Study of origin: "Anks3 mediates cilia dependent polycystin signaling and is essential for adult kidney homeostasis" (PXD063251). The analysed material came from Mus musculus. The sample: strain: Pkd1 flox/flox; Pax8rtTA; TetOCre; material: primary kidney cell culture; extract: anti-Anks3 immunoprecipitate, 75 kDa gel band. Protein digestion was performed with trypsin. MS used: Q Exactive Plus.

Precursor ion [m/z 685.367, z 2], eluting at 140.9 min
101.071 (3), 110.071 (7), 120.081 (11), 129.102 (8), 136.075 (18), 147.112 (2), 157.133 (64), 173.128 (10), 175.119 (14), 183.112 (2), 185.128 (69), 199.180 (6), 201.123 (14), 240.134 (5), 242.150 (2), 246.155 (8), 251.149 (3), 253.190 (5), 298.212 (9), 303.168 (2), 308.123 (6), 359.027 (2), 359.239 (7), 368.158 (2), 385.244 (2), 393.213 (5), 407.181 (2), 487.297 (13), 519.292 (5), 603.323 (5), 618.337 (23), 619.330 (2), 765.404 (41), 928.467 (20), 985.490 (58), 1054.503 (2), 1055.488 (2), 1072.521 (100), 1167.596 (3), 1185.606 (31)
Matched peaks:
y1 +R: 175.119
y2 +A: 246.155
y3 +I: 359.239
y4 +Q: 487.297
y5 +M: 618.337
y6 +F: 765.404
y7 +Y: 928.467
y8 +G: 985.490
y9 +S: 1072.521
y10 +L: 1185.606
b2 +AL: 185.128
b3 +L: 298.212
b4 +S: 385.244
y9-H2O: 1054.503
y9-NH3: 1055.488
y10-H2O: 1167.596
a2: 157.133
LS-CO internal: 173.128
LS-H2O internal: 183.112
LS internal: 201.123
QI internal: 242.150
SGY internal: 308.123
GYF internal: 368.158
Q immonium: 101.071
F immonium: 120.081
Y immonium: 136.075
Putative peptide: ALLSGYFMQIAR
P(correct): 0.99
Lower-ranked matches: none in contention
Molecular formula: C63H100N16O16S
Calculated mass: 1368.7224 Da
Cleavages seen: 10 of 11
Protein match: Putative pre-mRNA-splicing factor ATP-dependent RNA helicase DHX32 (Dhx32, Q8BZS9)
Precursor neutral mass: 1368.719 Da